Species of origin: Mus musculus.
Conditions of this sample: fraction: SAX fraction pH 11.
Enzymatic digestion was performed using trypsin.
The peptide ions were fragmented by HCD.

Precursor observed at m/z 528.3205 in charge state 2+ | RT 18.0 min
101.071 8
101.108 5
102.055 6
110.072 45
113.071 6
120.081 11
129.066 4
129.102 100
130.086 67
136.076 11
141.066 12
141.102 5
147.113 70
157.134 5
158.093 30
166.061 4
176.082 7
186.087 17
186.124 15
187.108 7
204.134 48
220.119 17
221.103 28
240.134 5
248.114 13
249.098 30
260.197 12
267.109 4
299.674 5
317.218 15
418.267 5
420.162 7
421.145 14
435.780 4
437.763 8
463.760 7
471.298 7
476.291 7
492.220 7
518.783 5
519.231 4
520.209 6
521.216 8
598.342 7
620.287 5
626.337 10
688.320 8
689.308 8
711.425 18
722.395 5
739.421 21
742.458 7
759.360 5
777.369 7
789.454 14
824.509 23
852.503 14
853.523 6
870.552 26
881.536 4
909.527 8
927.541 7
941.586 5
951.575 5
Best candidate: NAGQRVLLGK
Estimated confidence: 0.99
Formula: C45H82N16O13 | Calculated monoisotopic mass: 1054.6247 Da | Precursor error: +1.6 ppm | Backbone bonds with an ion: 6 of 9 | Protein: Rhophilin-2 (Rhpn2, Q8BWR8) | Protein positions: 401-410 | Precursor neutral mass: 1054.626 Da | Residues whose order the peaks leave open: G3-V6
Ions assigned: 147.113: y1, 204.134: y2, 317.218: y3, 870.552: y8, 435.780: y8^2+, 941.586: y9, 471.298: y9^2+, 186.087: b2, 626.337: b6, 739.421: b7, 852.503: b8, 909.527: b9, 129.102: y1-H2O, 130.086: y1-NH3, 186.124: y2-H2O, 187.108: y2-NH3, 853.523: y8-NH3, 722.395: b7-NH3, 158.093: a2, 598.342: a6, 711.425: a7, 824.509: a8, 881.536: a9, 101.071: Q immonium, 101.108: K immonium